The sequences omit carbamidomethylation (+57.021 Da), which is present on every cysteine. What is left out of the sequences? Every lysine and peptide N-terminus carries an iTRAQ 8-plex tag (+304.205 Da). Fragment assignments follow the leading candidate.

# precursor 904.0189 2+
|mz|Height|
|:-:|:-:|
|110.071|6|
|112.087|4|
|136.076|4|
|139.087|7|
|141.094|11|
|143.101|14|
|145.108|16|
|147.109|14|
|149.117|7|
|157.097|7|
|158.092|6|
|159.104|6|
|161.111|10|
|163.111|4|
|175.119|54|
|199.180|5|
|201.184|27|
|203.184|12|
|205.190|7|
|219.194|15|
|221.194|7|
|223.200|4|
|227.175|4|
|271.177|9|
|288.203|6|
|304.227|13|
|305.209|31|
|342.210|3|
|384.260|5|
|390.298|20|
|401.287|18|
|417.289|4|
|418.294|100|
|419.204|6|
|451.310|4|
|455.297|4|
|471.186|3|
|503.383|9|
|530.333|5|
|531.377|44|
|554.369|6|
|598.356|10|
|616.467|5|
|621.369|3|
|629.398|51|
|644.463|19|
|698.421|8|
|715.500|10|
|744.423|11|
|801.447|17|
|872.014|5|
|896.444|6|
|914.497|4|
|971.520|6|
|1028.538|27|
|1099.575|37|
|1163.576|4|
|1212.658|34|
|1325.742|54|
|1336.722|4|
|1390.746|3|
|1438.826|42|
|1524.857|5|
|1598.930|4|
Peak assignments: 175.119 is y1, 288.203 is y2, 401.287 is y3, 530.333 is y4, 629.398 is y5, 744.423 is y6, 1163.576 is y11, 418.294 is b1, 531.377 is b2, 644.463 is b3, 715.500 is b4, 158.092 is y1-NH3, 271.177 is y2-NH3, 384.260 is y3-NH3, 914.497 is y8-CH4SO, 971.520 is y9-CH4SO, 1028.538 is y10-CH4SO, 1099.575 is y11-CH4SO, 1212.658 is y12-CH4SO, 1325.742 is y13-CH4SO, 390.298 is a1, 503.383 is a2, 616.467 is a3, 872.014 is precursor-CH4SO 2+, 199.180 is internal LL-CO, 227.175 is internal LL, 112.087 is Imm-R-NH3
Best hit: ILLAGGSM[Oxidation]DVELLR
Match probability: 0.99
Other candidates: n/a
Chemical formula: C72[13C]7H139N20[15N]O24S | Theoretical neutral mass: 1806.0228 Da | Precursor error: +0.3 ppm | Organism: Phaeodactylum tricornutum | Neutral mass: 1806.023 Da

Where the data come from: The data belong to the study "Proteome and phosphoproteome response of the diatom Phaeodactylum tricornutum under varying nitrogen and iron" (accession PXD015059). The sample derives from Phaeodactylum tricornutum. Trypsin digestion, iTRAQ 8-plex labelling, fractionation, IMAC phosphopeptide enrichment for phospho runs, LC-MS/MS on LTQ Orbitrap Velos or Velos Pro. Sample details: material: cells. Digestion was done with trypsin. Acquisition was done on LTQ Orbitrap Velos.